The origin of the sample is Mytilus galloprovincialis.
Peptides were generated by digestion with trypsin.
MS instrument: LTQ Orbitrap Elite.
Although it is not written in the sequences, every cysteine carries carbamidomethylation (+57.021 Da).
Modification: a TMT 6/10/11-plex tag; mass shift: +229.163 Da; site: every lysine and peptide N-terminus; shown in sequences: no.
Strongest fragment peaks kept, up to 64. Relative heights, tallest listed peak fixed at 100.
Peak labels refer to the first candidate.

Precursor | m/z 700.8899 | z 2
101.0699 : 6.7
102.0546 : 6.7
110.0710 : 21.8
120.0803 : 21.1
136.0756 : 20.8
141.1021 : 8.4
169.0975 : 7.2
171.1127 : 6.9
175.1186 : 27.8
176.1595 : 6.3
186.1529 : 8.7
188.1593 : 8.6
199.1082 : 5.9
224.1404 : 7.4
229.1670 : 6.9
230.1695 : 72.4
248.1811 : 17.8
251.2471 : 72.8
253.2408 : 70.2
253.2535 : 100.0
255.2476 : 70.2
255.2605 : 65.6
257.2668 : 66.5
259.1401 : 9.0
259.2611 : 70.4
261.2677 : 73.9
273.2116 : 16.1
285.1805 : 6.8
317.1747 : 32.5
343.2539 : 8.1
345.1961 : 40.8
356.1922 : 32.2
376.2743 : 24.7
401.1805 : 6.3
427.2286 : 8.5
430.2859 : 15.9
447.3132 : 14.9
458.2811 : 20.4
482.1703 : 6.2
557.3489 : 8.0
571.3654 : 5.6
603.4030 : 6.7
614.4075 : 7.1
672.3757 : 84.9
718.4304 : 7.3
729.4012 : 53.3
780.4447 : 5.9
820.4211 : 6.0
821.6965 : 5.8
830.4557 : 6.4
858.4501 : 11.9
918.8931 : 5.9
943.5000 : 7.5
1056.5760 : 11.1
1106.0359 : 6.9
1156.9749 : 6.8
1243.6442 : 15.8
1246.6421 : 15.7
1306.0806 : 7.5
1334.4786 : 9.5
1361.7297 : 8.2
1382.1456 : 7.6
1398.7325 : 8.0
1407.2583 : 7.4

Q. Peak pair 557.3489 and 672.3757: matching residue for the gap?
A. The spacing comes out at 115.0268. That corresponds to aspartate (D), residue mass 115.0269.

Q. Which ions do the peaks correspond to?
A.
mz,ion
175.12,y1
230.17,cleaved tag
259.14,y2-NH3
345.20,b1
356.19,y3-NH3
401.18,VDW internal
427.23,y4-NH3
430.29,a2
458.28,b2
557.35,b3
672.38,b4
729.40,y6
830.46,a5
858.45,b5
943.50,y8
1056.58,y9

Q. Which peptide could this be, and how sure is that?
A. DIVDWVAPTR [high]

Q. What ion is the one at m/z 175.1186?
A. m/z 175.1186 is due to y1, that is, the last residue (R), charge 1+.